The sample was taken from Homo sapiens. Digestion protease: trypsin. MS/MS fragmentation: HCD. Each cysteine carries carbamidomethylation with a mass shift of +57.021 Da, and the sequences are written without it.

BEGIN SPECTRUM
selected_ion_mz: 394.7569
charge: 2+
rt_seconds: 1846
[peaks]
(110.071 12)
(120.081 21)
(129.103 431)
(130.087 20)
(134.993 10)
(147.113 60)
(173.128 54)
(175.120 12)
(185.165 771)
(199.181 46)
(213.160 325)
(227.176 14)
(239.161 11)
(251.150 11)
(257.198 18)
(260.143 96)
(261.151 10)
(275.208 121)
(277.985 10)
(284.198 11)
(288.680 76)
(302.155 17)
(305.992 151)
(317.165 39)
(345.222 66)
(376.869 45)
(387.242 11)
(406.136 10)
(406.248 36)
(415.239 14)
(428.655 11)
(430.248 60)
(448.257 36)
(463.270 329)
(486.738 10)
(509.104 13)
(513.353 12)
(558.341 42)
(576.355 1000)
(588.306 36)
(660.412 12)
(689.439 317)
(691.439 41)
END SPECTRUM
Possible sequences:
  VLLGMKK (prob. 99%)
Modifications: none
Molecular formula: C36H69N9O8S
Precursor mass error: +0.3 ppm
Share of listed intensity explained: 87%
Bond coverage: 6 of 6
From protein: Oxidized purine nucleoside triphosphate hydrolase (NUDT1, P36639)
Taxon: Homo sapiens
Explained peaks: y1-H2O+ 129.10 | y1-NH3+ 130.09 | y1+ 147.11 | a2+ 185.17 | internal-LL-CO 199.18 | b2+ 213.16 | internal-LL 227.18 | y2-H2O+ 257.20 | internal-MK 260.14 | y2+ 275.21 | internal-LLG 284.20 | y5++ 288.68 | internal-LGM 302.16 | internal-GMK 317.17 | y6++ 345.22 | y3+ 406.25 | internal-LLGM 415.24 | internal-LGMK 430.25 | y4+ 463.27 | y5+ 576.36 | y6+ 689.44